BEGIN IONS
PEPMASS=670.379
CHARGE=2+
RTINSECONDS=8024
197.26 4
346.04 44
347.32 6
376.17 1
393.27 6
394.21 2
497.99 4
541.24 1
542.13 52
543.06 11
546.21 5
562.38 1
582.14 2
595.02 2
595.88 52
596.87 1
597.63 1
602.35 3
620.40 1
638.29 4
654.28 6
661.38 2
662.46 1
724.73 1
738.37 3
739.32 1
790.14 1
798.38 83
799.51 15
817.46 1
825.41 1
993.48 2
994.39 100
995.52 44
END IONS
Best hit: (tmt)-SPTSPVPVPVM
Posterior probability: 90%
Theoretical neutral mass: 1338.7420 Da | Cleavages seen: 3 of 10 | Precursor neutral mass: 1338.743 Da | Order not shown by the fragments: S1-S4, P5-V6, P7-V8, P9-M11
Marked peaks:
994.39 → b8+
798.38 → b6+
542.13 → y5+
346.04 → y3+
995.52 → b8+ iso1
799.51 → b6+ iso1
543.06 → y5+ iso1
602.35 → b4+
738.37 → y7+
739.32 → y7+ iso1

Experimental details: Species listed for the study: Homo sapiens and Mus musculus. Enzymatic digestion was performed using trypsin. Method used for fragmentation: CID. The fragment scans are low resolution (about ±0.5 m/z).